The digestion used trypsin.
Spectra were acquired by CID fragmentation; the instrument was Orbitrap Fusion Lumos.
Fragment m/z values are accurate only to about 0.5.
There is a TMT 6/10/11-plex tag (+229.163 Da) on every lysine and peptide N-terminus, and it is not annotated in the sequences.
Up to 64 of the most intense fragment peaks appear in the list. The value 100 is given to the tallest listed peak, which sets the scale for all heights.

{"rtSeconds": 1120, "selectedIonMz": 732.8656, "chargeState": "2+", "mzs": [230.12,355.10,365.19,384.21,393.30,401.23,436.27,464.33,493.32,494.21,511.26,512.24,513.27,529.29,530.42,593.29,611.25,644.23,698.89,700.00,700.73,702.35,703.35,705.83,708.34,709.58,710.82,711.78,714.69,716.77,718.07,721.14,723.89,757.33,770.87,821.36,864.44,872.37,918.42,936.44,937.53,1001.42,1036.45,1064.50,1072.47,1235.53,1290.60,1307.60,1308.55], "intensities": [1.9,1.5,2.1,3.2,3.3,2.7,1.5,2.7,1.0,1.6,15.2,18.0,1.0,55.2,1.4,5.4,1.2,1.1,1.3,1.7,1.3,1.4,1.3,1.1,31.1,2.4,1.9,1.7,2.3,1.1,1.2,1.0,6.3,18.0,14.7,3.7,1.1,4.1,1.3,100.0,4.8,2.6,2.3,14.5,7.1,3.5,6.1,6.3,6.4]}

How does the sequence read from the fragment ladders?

A precursor at m/z 732.8656 with charge 2+ means a neutral mass of 1463.717 Da.

In the y series, reading runs from the C-terminus and begins at water plus a proton (19.018):
y 401.23: +382.21 = unidentified residues
y 529.29: +128.06 = Q
y 757.33: +228.04 = tentatively D + L/I, or E + V, or M + P, or N + N, order unknown
y 872.37: +115.04 = D
y 1001.42: +129.05 = E
y 1072.47: +71.05 = A
The gap from the last y ion to the whole peptide (MH+) is 392.25, which corresponds to Y with the terminal +229.16

b ladder (N-terminus first), start = proton (1.007):
b1 393.30: +392.29 = Y with the terminal +229.16
b2 464.33: +71.03 = A
b3 593.29: +128.96 = E
b4 708.34: +115.05 = D
b5 821.36: +113.02 = L/I
b6 936.44: +115.08 = D
b7 1064.50: +128.06 = Q
b9 1290.60: +226.10 = tentatively E + P, or L/I + L/I, order unknown
From the final b ion to the whole peptide (MH+ minus water): 156.11 = R

Partial sequence: YAEDLDQ<226.10>R. Leu and Ile weigh the same, so both are written L.

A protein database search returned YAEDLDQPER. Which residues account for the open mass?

PE weighs 226.095, for the gap of 226.10.
Total: 1463.710 Da calculated, 1463.717 Da from the precursor.

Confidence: secure
Peak assignments: 365.19 = a1+ | 384.21 = y3-NH3+ | 393.30 = b1+ | 401.23 = y3+ | 436.27 = a2+ | 464.33 = b2+ | 511.26 = y4-H2O+ | 512.24 = y4-NH3+ | 513.27 = y4-NH3+ iso1 | 529.29 = y4+ | 530.42 = y4+ iso1 | 593.29 = b3+ | 708.34 = b4+ | 723.89 = p-H2O++ | 757.33 = y6+ | 821.36 = b5+ | 872.37 = y7+ | 918.42 = b6-H2O+ | 936.44 = b6+ | 937.53 = b6+ iso1 | 1001.42 = y8+ | 1036.45 = a7+ | 1064.50 = b7+ | 1072.47 = y9+ | 1290.60 = b9+